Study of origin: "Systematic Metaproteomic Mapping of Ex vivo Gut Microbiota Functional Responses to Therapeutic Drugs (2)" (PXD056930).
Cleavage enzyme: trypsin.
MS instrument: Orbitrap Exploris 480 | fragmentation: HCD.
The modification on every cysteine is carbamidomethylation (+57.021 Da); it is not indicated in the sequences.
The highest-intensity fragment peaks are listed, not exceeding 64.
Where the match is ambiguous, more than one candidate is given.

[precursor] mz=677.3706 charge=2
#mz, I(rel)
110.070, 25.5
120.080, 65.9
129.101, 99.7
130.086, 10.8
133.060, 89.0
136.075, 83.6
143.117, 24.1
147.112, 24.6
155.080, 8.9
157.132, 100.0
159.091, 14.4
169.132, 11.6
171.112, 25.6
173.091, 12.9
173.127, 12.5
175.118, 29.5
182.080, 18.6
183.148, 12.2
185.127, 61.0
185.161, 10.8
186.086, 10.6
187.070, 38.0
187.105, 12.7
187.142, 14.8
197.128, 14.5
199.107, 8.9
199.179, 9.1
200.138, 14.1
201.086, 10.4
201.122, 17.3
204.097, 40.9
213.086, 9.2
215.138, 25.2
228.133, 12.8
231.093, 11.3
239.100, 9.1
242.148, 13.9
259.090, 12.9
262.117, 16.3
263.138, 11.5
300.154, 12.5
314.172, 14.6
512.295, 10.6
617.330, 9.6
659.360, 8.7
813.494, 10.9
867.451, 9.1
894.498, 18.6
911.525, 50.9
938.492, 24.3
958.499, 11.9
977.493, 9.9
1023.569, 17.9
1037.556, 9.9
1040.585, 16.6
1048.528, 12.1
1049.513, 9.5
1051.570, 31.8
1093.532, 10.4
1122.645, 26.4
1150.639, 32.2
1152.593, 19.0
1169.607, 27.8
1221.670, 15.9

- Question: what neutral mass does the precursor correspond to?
  1352.727 Da, the result of (m/z minus 1.00728) times 2.

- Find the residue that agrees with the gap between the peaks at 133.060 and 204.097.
  It works out to 71.037, which fits alanine (A) (residue mass 71.037).

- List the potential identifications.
  #1 AIEEPLREIVAN (confidence 0.99)

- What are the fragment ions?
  [(157.132, "a2"), (133.060, "y1"), (185.127, "b2"), (911.525, "y8"), (204.097, "y2"), (187.070, "y2-NH3"), (1150.639, "b10"), (1051.570, "b9"), (1169.607, "y10"), (1122.645, "a10"), (938.492, "b8"), (894.498, "y8-NH3"), (1221.670, "b11"), (314.172, "b3"), (186.086, "y2-H2O")]

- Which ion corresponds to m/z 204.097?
  m/z 204.097 = y2; the last 2 residues (AN), charge 1+.

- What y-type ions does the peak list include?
  y1, y2, y8 and y10.